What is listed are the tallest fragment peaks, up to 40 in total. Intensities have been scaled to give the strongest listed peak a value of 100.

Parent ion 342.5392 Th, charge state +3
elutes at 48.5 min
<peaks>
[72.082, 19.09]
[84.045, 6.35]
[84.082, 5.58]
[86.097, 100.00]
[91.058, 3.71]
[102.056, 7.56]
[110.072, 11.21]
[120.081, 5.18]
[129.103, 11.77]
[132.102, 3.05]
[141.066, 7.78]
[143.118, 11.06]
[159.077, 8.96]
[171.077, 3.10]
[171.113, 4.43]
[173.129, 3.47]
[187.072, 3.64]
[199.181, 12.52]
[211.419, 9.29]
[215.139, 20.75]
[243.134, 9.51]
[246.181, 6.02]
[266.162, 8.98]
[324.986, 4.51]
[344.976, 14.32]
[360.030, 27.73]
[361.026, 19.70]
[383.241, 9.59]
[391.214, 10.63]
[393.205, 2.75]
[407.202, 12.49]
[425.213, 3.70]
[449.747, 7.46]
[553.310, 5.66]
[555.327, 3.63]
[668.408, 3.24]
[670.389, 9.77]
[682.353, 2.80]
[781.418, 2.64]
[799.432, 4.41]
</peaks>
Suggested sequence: ILESSLHKV
ID confidence: 0.99
Mods: none | Theoretical neutral mass: 1024.5917 Da | Mass error: +4.0 ppm | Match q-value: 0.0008 | From protein: Breast cancer type 2 susceptibility protein (BRCA2, P51587) | Protein positions: 2068-2076 | Organism: Homo sapiens
Fragment annotation:
<peaks>
[72.082, 19.09] V immonium
[84.045, 6.35] E-18 immonium
[84.082, 5.58] K-17 immonium
[86.097, 100.00] L/I immonium
[91.058, 3.71] ?
[102.056, 7.56] E immonium
[110.072, 11.21] H immonium
[120.081, 5.18] ?
[129.103, 11.77] ?
[132.102, 3.05] ?
[141.066, 7.78] ?
[143.118, 11.06] ?
[159.077, 8.96] ?
[171.077, 3.10] ?
[171.113, 4.43] ?
[173.129, 3.47] ?
[187.072, 3.64] ?
[199.181, 12.52] a2
[211.419, 9.29] ?
[215.139, 20.75] LE-28 internal
[243.134, 9.51] LE internal
[246.181, 6.02] y2
[266.162, 8.98] HK internal
[324.986, 4.51] ?
[344.976, 14.32] ?
[360.030, 27.73] ?
[361.026, 19.70] ?
[383.241, 9.59] y3
[391.214, 10.63] y7-18^2
[393.205, 2.75] ?
[407.202, 12.49] ?
[425.213, 3.70] SSLH internal
[449.747, 7.46] ?
[553.310, 5.66] ?
[555.327, 3.63] ?
[668.408, 3.24] ?
[670.389, 9.77] y6
[682.353, 2.80] ?
[781.418, 2.64] y7-18
[799.432, 4.41] y7
</peaks>

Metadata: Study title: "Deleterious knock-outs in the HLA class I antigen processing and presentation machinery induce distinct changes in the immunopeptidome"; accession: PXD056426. Sample from Homo sapiens. The study examines how knocking out single genes of the HLA class I antigen processing and presentation machinery (B2M, TAP1, TAP2, TAPBP, IRF2, PDIA3, ERAP1, GANAB, SPPL3, CANX, CALR) in isogenic HAP1 cells changes the presented immunopeptidome compared with wild type cells. Three biological replicates per clone were immunoprecipitated for HLA-I peptides and measured by DDA and DIA, alongside shotgun proteomics. Sample conditions: strain: HAP1; material: cultured cells; extract: HLA class I immunopeptides (W6/32 immunoprecipitation). The samples were not digested with a protease. Instrument and fragmentation method: Q Exactive HF, HCD.